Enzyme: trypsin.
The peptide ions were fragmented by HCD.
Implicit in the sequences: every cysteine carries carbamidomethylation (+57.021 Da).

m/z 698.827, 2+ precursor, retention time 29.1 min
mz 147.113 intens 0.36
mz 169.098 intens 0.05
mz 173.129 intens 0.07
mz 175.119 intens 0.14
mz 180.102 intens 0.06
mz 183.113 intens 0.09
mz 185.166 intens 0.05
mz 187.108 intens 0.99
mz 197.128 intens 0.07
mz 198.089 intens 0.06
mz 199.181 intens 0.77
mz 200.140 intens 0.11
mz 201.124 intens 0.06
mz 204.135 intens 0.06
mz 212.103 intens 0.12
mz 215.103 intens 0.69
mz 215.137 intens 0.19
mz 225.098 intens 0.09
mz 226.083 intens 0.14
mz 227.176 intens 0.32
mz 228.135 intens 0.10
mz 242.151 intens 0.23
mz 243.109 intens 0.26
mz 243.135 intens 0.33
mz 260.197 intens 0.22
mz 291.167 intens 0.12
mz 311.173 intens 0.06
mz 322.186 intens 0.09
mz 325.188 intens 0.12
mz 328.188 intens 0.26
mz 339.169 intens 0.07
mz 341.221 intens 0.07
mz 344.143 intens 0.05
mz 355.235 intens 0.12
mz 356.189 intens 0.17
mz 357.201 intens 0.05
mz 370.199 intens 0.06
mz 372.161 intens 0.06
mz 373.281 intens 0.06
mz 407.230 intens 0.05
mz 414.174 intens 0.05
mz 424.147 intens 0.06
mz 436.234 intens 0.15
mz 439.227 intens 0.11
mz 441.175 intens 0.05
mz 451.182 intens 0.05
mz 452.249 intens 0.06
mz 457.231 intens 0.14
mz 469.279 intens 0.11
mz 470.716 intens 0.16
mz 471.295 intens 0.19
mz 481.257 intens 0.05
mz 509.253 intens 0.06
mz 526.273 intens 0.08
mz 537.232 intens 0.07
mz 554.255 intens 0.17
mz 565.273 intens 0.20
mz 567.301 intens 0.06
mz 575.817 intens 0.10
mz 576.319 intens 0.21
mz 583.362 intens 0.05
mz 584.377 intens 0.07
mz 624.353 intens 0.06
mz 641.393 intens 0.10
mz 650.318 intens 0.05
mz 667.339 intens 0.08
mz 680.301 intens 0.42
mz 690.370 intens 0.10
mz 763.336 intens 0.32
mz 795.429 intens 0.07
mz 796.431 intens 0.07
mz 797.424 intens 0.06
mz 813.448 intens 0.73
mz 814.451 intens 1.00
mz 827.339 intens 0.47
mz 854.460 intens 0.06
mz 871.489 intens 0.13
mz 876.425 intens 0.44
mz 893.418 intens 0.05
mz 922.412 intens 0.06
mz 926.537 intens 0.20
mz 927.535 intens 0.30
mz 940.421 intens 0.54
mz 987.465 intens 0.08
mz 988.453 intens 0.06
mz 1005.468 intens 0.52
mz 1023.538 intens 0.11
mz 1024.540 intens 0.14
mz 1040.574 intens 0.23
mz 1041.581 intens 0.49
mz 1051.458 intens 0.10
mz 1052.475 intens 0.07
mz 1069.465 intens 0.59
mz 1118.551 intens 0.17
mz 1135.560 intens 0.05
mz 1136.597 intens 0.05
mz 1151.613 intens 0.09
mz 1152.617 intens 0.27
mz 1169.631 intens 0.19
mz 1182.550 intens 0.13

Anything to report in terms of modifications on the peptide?
Yes (oxidation on M6).

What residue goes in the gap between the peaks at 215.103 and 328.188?
Measured gap 113.085 versus residue mass 113.084: a match to leucine or isoleucine (L/I).

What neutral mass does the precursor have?
It comes to 1395.639 Da, via (m/z − 1.00728) × 2.

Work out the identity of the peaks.
175.119  y_1
322.186  y_2
436.234  y_3
565.273  y_4
680.301  y_5
827.339  y_6
414.174  y_6²⁺
940.421  y_7
470.716  y_7²⁺
1069.465  y_8
1182.550  y_9
215.103  b_2
328.188  b_3
457.231  b_4
763.336  y_6-CH4SO
876.425  y_7-CH4SO
922.412  y_7-H2O
1005.468  y_8-CH4SO
1051.458  y_8-H2O
1118.551  y_9-CH4SO
187.108  a_2

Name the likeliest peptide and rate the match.
DVIELM[+15.9949]DENFR
Est. probability: 99%
Another precursor seems to contribute: ILQNLNGGPNIIK, charge 2, m/z 697.41; its peaks: y_1 147.113, b_2 227.176, y_2 260.197, b_3 355.235, y_3 373.281, b_4 469.279, y_5 584.377